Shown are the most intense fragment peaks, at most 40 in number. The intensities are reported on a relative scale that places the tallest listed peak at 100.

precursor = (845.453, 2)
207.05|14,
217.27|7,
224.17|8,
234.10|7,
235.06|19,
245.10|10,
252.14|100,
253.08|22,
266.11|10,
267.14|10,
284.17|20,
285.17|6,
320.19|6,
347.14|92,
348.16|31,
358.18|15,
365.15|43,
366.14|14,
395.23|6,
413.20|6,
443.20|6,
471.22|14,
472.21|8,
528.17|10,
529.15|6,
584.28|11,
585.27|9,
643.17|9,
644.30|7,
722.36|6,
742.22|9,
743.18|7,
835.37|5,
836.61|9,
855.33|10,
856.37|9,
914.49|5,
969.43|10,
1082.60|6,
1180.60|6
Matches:
* HNLPFLLLVDDEHK	99%
Modifications: none; Matched intensity: 65%; Protein match: Peroxiredoxin Bcp (ygaF, Q796Y8); Neutral mass: 1688.891 Da; Residues whose order the peaks leave open: H1-N2, P4-L6, H13-K14
Matched peaks: 224.17 a2; 234.10 b2-H2O; 235.06 b2-NH3; 252.14 b2; 266.11 y2-H2O; 267.14 y2-NH3; 284.17 y2; 347.14 b3-H2O; 365.15 b3; 366.14 b3 isotope; 395.23 y3-H2O; 413.20 y3; 528.17 y4; 643.17 y5; 722.36 b6; 742.22 y6; 835.37 b7; 836.61 p-H2O²⁺; 855.33 y7

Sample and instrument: The sample is from Bacillus subtilis subsp. subtilis NCIB 3610 = ATCC 6051 = DSM 10. Experimental condition: strain: NCIB 3610; material: pellicle biofilm cells; time: 32 h. Proteolysis was carried out with trypsin. Fragmentation technique: HCD. Fragment tolerance: 0.5 m/z.